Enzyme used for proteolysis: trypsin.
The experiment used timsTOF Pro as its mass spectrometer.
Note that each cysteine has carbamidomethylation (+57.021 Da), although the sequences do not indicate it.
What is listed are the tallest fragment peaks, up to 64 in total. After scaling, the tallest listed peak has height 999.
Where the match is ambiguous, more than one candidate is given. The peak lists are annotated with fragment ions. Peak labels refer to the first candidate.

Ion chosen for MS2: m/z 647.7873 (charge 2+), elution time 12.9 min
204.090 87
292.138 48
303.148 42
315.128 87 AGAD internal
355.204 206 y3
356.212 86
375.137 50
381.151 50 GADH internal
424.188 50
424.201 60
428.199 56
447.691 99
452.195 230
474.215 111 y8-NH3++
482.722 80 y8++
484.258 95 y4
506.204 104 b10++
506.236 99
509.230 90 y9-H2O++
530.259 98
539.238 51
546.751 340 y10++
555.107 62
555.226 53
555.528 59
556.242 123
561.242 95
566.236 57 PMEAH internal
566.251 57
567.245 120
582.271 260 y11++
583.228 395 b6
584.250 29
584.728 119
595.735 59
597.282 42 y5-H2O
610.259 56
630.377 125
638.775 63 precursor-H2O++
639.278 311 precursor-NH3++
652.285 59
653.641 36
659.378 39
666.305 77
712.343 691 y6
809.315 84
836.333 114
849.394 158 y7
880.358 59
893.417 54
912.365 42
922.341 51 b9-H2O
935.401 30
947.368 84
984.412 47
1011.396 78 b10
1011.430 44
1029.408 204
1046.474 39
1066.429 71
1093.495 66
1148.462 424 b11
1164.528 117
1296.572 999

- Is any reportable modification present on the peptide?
  Nope.

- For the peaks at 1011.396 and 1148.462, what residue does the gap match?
  Spacing 137.066 -> histidine (H), residue mass 137.059.

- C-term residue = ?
  Lysine, symbol K.

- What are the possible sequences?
  MAGADHPMEAHK
Confidence in the match: 0.99